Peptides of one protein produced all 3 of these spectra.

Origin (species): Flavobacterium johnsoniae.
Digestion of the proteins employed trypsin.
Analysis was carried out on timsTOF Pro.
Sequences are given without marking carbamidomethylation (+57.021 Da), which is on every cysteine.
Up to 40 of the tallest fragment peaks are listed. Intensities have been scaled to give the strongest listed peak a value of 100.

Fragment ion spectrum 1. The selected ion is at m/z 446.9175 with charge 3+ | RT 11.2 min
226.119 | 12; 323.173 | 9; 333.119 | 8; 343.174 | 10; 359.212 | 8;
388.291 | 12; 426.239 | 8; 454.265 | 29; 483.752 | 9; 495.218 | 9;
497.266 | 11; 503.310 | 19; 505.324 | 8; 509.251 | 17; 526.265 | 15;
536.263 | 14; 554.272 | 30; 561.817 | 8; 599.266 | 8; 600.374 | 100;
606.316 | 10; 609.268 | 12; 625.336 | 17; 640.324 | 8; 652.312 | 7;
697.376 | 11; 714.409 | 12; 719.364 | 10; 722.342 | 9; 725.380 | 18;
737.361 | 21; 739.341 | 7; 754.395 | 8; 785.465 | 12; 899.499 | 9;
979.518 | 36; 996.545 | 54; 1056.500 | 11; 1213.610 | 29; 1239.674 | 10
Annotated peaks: y3 at 388.291; y4 at 503.310; y5 at 600.374; y6 at 714.409; y7 at 785.465; y8 at 899.499; y9 at 996.545; y11 at 1239.674; b6 at 625.336; y6-NH3 at 697.376; y9-NH3 at 979.518; b7-NH3 at 722.342; int PDKI at 454.265; int PNANPD at 609.268
Match: VDKPNANPDKIK
Reliability: very high, 99%

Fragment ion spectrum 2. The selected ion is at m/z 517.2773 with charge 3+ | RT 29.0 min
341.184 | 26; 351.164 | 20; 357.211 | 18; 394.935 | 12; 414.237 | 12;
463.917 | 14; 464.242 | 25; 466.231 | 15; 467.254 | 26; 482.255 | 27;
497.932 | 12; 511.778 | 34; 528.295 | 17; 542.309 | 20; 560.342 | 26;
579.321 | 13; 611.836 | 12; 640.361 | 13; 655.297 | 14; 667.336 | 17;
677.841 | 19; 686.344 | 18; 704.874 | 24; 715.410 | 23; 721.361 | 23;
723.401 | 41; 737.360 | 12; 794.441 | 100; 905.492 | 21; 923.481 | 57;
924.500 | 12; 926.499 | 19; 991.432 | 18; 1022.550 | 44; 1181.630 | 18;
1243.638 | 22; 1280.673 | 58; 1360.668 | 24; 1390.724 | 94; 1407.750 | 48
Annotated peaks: y5 at 560.342; y6 at 723.401; y7 at 794.441; y8 at 923.481; y9 at 1022.550; y9++ at 511.778; y11++ at 611.836; y13 at 1407.750; y13-NH3 at 1390.724; int LDK at 357.211; int LDKG at 414.237
Match: AAQGTVVEAYLDKGK
Reliability: very high, 99%

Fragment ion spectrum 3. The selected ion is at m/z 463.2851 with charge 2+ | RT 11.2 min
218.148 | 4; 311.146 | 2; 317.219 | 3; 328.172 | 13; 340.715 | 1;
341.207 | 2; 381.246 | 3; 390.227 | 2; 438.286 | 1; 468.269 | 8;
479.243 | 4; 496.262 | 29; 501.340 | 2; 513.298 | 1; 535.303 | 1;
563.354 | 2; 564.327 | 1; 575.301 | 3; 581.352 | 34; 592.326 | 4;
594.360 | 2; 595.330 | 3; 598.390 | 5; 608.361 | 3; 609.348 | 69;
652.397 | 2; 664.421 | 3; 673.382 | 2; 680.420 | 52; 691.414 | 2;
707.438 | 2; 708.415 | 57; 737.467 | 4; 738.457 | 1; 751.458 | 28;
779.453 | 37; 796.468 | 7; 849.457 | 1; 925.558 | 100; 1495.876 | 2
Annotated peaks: y2 at 218.148; y3 at 317.219; y5 at 501.340; y6 at 598.390; b3 at 328.172; b5 at 496.262; b6 at 609.348; b7 at 708.415; b8 at 779.453; b8++ at 390.227; y7-NH3 at 737.467; b3-NH3 at 311.146; b5-NH3 at 479.243; b6-NH3 at 592.326; a5 at 468.269; a6 at 581.352; a7 at 680.420; a8 at 751.458; p at 925.558
Match: GNRPAIVAK
Reliability: very high, 99%

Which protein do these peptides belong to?
Translation initiation factor IF-2 (infB, A5FJF9).

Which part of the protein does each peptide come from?
GNRPAIVAK (311-319), VDKPNANPDKIK (566-577), AAQGTVVEAYLDKGK (630-644).

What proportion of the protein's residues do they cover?
That is 36 of 956 residues, so 4%.